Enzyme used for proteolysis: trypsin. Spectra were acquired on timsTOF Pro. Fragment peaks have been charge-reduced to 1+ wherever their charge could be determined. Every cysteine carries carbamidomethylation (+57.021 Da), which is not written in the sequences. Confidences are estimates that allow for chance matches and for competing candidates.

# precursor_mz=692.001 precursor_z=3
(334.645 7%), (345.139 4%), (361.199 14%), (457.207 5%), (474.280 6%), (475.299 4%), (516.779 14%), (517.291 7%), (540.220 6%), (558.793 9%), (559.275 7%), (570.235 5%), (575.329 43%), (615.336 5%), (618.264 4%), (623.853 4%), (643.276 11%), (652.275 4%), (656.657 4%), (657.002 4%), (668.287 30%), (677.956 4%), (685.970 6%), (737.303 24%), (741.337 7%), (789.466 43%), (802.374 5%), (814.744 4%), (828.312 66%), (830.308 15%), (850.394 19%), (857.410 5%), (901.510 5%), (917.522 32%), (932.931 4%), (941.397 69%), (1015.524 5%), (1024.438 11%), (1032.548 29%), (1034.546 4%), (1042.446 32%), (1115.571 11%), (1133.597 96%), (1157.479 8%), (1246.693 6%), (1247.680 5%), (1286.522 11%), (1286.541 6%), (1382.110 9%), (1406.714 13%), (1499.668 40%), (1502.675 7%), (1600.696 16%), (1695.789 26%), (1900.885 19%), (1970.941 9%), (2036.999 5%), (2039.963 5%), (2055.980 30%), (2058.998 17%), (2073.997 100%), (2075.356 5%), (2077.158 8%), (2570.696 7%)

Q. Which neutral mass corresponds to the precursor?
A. 2072.981 Da, where the mass equals 3 times (m/z − 1.00728).

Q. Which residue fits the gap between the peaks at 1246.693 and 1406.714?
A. The separation is 160.021, consistent with cysteine (C) with carbamidomethylation at residue mass 160.031.

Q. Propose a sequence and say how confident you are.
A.
* HAMAEQCITDQK[+86.0368]TLWR [90%]

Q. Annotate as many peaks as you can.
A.
| m/z | ion |
|---|---|
| 361.199 | y2 +WR |
| 474.280 | y3 +L |
| 575.329 | y4 +T |
| 789.466 | y5 +K[+86.0368] |
| 917.522 | y6 +Q |
| 1032.548 | y7 +D |
| 516.779 | y7(2+) |
| 1133.597 | y8 +T |
| 1246.693 | y9 +I |
| 623.853 | y9(2+) |
| 1406.714 | y10 +C |
| 540.220 | b5 |
| 668.287 | b6 +Q |
| 334.645 | b6(2+) |
| 828.312 | b7 +C |
| 941.397 | b8 +I |
| 1042.446 | b9 +T |
| 1157.479 | b10 +D |
| 643.276 | b11(2+) +Q |
| 1499.668 | b12 +K[+86.0368] |
| 1600.696 | b13 +T |
| 857.410 | b14(2+) +L |
| 1015.524 | y7-NH3 |
| 1115.571 | y8-H2O |
| 558.793 | y8-NH3(2+) |
| 615.336 | y9-NH3(2+) |
| 1024.438 | b9-H2O |
| 570.235 | b10-H2O(2+) |
| 741.337 | b12-H2O(2+) |
| 1695.789 | b14-H2O |
| 2073.997 | precursor |
| 345.139 | internal TDQ |
| 559.275 | internal TDQK[+86.0368] |

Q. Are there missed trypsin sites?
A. None were missed.

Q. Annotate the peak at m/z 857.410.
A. It is b14(2+) at m/z 857.410: the first 14 residues (HAMAEQCITDQKTL), charge 2+.